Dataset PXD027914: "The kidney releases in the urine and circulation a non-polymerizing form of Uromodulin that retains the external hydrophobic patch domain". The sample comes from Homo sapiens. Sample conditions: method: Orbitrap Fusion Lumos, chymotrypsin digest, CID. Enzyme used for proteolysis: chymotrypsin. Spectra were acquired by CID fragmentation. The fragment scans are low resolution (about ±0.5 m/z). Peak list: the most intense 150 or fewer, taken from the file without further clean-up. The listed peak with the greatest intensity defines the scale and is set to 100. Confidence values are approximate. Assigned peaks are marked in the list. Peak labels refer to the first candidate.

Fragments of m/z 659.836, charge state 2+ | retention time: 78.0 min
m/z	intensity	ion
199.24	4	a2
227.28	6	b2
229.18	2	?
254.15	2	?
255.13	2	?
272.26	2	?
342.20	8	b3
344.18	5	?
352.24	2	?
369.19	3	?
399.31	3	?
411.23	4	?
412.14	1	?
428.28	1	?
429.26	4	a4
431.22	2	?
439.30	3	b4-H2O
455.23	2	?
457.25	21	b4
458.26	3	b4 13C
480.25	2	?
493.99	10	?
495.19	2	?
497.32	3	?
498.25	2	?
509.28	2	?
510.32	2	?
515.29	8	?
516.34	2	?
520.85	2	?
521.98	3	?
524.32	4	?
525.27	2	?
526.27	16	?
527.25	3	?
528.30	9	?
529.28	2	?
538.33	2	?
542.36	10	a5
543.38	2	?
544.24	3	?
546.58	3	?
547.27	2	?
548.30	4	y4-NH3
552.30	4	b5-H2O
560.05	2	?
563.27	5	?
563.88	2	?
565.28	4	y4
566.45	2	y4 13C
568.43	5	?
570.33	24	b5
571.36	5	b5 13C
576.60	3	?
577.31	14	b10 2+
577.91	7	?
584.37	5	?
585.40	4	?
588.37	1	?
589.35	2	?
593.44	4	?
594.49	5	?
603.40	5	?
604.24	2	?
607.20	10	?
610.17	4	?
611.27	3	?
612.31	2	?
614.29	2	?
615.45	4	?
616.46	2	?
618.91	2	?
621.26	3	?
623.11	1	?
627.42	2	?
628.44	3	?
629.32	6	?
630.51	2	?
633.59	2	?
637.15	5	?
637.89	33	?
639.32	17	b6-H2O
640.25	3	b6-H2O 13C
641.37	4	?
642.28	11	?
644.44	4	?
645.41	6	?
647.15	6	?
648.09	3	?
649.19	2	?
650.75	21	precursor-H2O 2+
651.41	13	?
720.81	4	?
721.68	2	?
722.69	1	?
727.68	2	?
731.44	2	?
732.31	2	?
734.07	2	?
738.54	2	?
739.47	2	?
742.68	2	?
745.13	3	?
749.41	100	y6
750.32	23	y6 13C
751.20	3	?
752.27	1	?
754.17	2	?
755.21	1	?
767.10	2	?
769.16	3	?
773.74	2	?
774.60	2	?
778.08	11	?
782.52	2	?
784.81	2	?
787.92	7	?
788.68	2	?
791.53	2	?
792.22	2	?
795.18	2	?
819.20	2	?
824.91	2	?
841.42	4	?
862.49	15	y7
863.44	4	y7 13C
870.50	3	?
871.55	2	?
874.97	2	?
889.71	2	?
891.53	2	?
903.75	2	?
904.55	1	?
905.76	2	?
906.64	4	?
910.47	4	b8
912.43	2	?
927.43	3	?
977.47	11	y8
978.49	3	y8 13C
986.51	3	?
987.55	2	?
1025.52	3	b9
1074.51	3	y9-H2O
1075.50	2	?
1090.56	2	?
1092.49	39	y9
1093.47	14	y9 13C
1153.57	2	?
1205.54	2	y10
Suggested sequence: ILDDLSPRDQF
Confidence: 0.99
Also possible: none found
Chemical formula: C58H91N15O20; Theoretical neutral mass: 1317.6565 Da; Intensity explained: 48%; Cleavages seen: 9 of 10; Protein match: Inter-alpha-trypsin inhibitor heavy chain H4 (ITIH4, Q14624); Residues: 300-310; Organism: Homo sapiens; Termini: one end was not made by the enzyme; Order not fixed by the main ion series: S6-P7